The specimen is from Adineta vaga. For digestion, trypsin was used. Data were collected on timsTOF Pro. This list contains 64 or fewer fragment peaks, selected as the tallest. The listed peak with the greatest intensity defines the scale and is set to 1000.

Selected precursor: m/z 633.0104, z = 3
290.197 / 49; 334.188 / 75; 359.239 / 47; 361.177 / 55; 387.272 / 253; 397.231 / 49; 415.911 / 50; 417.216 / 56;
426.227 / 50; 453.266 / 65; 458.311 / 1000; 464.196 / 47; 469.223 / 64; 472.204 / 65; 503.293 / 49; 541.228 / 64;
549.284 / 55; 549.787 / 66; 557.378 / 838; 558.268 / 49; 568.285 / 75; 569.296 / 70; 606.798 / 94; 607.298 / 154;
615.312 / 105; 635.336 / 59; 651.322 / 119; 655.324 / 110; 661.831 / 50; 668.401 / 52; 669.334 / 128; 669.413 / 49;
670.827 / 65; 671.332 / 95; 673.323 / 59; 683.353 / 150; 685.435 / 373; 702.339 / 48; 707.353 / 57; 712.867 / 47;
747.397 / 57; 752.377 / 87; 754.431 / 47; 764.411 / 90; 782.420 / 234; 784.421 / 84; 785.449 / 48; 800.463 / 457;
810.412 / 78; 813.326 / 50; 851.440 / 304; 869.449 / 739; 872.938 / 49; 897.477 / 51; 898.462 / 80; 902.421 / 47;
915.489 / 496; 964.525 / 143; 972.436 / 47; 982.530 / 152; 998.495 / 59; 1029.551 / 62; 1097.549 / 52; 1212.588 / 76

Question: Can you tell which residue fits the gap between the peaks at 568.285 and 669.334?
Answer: Delta = 101.049; match: threonine (T) (residue mass 101.048).

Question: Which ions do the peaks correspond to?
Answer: 458.31 is y4, 557.38 is y5, 869.45 is b8, 915.49 is y8, 800.46 is y7, 685.44 is y6, 851.44 is b8-H2O, 387.27 is y3, 782.42 is b7, 982.53 is b9, 683.35 is internal PHFSTL, 964.53 is b9-H2O, 669.33 is b6, 651.32 is b6-H2O, 671.33 is b12 2+ 13C, 606.80 is b11 2+, 764.41 is b7-H2O, 898.46 is y8-NH3, 1212.59 is b11, 334.19 is b3, 568.29 is b5, 549.79 is y10-NH3 2+, 472.20 is internal LDDQ, 670.83 is b12 2+, 469.22 is internal PHFS, 549.28 is b10 2+, 668.40 is y6-NH3, 897.48 is y8-H2O, 426.23 is b8-H2O 2+

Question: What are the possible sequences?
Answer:
1) VPHFSTLSLDDQVALVR	99%

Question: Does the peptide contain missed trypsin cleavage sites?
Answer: Zero missed sites.

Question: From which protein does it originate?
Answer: Retinoid X receptor (EDS130_LOCUS6122, A0A813UPJ7, Adineta ricciae), residues 255 to 271 (not unique: other genes encoding it, 4).